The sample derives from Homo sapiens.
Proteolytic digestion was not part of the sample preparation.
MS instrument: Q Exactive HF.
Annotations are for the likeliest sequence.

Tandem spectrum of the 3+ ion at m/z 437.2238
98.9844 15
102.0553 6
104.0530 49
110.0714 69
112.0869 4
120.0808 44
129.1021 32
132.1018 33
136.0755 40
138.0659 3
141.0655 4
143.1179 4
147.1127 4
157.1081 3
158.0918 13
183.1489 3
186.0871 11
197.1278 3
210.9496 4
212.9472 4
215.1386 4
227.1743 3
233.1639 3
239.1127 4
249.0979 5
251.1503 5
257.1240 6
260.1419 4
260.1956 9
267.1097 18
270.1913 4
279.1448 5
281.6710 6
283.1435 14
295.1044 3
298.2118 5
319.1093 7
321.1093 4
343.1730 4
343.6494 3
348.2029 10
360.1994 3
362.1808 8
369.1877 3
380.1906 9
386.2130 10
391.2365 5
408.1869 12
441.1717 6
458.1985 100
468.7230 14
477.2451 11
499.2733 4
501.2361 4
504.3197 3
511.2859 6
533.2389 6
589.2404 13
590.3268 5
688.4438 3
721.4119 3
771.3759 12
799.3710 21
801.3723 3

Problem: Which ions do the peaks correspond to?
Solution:
* 132.1018 = y1 +L
* 511.2859 = y4 +HEL
* 721.4119 = y6 +PI
* 343.1730 = b3 +REG
* 458.1985 = b4 +D
* 589.2404 = b5 +M
* 343.6494 = b6²⁺ +P
* 799.3710 = b7 +I
* 468.7230 = b8²⁺ +H
* 533.2389 = b9²⁺ +E
* 227.1743 = y2-H2O
* 441.1717 = b4-NH3
* 771.3759 = a7
* 239.1127 = int HE-CO
* 249.0979 = int HE-H2O
* 251.1503 = int IH
* 267.1097 = int HE
* 348.2029 = int PIH
* 362.1808 = int IHE-H2O
* 380.1906 = int IHE
* 477.2451 = int PIHE
* 590.3268 = int PIHEL
* 102.0553 = Imm-E
* 104.0530 = Imm-M
* 110.0714 = Imm-H
* 112.0869 = Imm-R-NH3

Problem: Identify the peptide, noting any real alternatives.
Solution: REGDMPIHELL
Certainty: 0.99
Other contenders: none in contention

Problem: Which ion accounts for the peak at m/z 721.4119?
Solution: The signal at m/z 721.4119 is annotated y6: the last 6 residues (PIHELL), charge 1+.